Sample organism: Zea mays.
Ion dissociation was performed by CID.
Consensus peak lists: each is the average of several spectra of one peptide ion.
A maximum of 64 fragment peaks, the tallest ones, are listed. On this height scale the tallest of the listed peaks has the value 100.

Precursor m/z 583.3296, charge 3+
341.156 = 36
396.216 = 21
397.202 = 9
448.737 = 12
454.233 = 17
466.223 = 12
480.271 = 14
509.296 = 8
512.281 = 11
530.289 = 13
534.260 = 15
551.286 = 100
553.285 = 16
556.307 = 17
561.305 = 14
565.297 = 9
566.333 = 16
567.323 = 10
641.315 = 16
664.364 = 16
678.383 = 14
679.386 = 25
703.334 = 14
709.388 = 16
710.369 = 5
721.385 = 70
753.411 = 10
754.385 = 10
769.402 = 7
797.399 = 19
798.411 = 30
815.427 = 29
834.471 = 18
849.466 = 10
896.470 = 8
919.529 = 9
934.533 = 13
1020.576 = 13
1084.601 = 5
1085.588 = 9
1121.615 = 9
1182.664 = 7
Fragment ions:
  341.156 y3
  396.216 int. PIGQ
  397.202 int. PTPT
  454.233 y4
  512.281 b5-18
  530.289 b5
  534.260 y5-17
  551.286 y5
  561.305 y11(2+)
  664.364 y6
  710.369 b7-18
  721.385 y7
  797.399 b8-18
  815.427 b8
  834.471 y8
  896.470 b9-18
  1020.576 y10
  1084.601 b11
  1121.615 y11
Top hit: FALPTPTSVLGLPIGQH, very strong
Formula: C82H130N20O22
Calculated monoisotopic mass: 1746.9669 Da
Explained intensity: 59%
Bonds covered: 10 of 16